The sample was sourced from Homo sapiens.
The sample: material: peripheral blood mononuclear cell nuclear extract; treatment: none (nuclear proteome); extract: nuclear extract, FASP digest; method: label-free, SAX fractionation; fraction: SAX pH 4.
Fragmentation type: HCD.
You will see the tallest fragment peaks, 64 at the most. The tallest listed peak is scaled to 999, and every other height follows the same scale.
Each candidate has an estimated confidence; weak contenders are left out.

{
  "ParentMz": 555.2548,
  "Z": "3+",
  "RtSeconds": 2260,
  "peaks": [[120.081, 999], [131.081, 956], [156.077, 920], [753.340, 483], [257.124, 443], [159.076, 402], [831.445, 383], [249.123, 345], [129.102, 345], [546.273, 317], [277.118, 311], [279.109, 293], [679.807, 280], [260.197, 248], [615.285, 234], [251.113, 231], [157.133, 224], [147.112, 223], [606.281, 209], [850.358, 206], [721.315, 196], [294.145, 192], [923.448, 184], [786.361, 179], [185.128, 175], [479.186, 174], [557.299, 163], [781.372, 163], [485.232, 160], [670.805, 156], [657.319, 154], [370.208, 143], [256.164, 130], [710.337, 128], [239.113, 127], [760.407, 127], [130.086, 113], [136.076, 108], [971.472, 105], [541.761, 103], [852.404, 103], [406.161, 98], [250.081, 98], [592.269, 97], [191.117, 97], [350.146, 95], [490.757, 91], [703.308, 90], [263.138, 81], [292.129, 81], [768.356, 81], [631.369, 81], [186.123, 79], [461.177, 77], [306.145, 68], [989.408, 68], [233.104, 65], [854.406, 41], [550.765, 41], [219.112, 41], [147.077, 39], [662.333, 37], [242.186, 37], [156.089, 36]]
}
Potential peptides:
1. SAFEEEGKETADITH (confidence 99%)
Modified residues: none; Molecular formula: C70H106N18O29; Calculated monoisotopic mass: 1662.7373 Da; Precursor mass error: +3.2 ppm; Bond coverage: 11 of 14; Species: Homo sapiens; Precursor neutral mass: 1662.743 Da
Fragment assignments: y1 = 156.077 | y2 = 257.124 | y3 = 370.208 | y4 = 485.232 | y6 = 657.319 | y7 = 786.361 | y9 = 971.472 | y10++ = 550.765 | y11++ = 615.285 | y12++ = 679.807 | y13++ = 753.340 | b2 = 159.076 | b3 = 306.145 | y2-H2O = 239.113 | y7-H2O = 768.356 | y10-H2O++ = 541.761 | y11-H2O++ = 606.281 | y12-H2O++ = 670.805 | a2 = 131.081 | GK internal = 186.123 | AF-CO internal = 191.117 | AF internal = 219.112 | FE-CO internal = 249.123 | FE internal = 277.118 | FEE internal = 406.161 | Imm-F = 120.081